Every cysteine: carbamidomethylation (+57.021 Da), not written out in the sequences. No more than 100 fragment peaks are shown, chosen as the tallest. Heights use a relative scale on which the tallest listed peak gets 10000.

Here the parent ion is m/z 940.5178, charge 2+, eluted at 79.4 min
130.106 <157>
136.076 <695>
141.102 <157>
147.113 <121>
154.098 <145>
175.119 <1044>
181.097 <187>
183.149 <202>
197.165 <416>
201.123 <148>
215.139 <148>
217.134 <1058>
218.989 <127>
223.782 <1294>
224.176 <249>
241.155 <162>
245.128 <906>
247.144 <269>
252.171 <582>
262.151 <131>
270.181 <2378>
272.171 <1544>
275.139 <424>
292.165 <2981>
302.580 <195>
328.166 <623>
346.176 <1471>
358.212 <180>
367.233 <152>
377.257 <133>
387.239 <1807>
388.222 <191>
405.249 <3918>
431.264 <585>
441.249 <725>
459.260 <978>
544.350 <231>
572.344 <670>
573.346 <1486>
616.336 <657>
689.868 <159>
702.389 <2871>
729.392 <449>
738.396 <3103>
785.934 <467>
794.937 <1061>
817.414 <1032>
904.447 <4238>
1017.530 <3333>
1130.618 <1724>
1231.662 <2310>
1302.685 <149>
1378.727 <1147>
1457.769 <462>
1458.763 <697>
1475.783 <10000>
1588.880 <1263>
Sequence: YKLPFTLLSDEGNKVR
Estimated probability: 99%
Runners-up: nothing close
Mods: none
Theoretical neutral mass: 1879.0203 Da
Precursor error: +0.4 ppm
Matched intensity: 84%
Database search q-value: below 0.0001
From protein: Peroxiredoxin Q, chloroplastic (KK1_004085, A0A151SSQ1)
Organism: Cajanus cajan
Measured neutral mass: 1879.021 Da
Explained peaks:
y13 1475.783
y8 904.447
b3 405.249
y9 1017.530
y13^2 738.396
b2 292.165
y6 702.389
y11 1231.662
b3-H2O 387.239
y10 1130.618
y5 573.346
int. PFT 346.176
y14 1588.880
y12 1378.727
y14^2 794.937
int. PF-CO 217.134
y1 175.119
y7 817.414
int. LPFT 459.260
int. PF 245.128
y13-NH3 1458.763
Y immonium 136.076
int. PFTLL 572.344
y11^2 616.336
int. PFT-H2O 328.166
y14-H2O^2 785.934
y13-H2O 1457.769
y13-H2O^2 729.392
b2-NH3 275.139
b3-NH3 388.222
int. LPF 358.212
y12^2 689.868
int. TL 215.139
int. LS 201.123
a3 377.257

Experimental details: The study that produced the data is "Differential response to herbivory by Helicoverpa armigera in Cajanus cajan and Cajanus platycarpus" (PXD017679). The sample is from Cajanus cajan. Conditions of this sample: material: leaf. Proteins were cut into peptides with trypsin. Spectrometer: Q Exactive HF.